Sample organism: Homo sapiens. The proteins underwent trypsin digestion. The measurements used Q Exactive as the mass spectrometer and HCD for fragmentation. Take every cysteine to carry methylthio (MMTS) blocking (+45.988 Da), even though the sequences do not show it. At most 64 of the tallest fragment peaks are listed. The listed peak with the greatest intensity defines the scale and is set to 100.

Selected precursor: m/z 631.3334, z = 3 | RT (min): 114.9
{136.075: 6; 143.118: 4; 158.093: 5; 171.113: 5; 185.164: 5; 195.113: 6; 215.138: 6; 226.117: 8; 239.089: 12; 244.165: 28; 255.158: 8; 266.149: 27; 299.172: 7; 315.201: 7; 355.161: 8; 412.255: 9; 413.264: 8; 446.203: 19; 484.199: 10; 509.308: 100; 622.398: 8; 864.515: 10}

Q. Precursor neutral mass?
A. Result 1890.978 Da; calc: (m/z − 1.00728) × 3.

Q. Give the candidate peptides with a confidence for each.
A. VAQM[Oxidation]PQEEVELLPPAPK (0.99)

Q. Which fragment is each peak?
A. 244.165 (y2), 315.201 (y3), 412.255 (y4), 509.308 (y5), 255.158 (y5^2), 622.398 (y6), 864.515 (y8), 171.113 (b2), 299.172 (b3), 446.203 (b4), 143.118 (a2), 195.113 (int(PP)), 226.117 (int(PQ)), 266.149 (int(PPA)), 355.161 (int(PQE))

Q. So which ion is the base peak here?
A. You are looking at y5 at m/z 509.308, which corresponds to the last 5 residues (PPAPK), charge 1+.

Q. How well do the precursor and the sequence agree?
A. Calculated m/z: 631.3326; error: +1.2 ppm.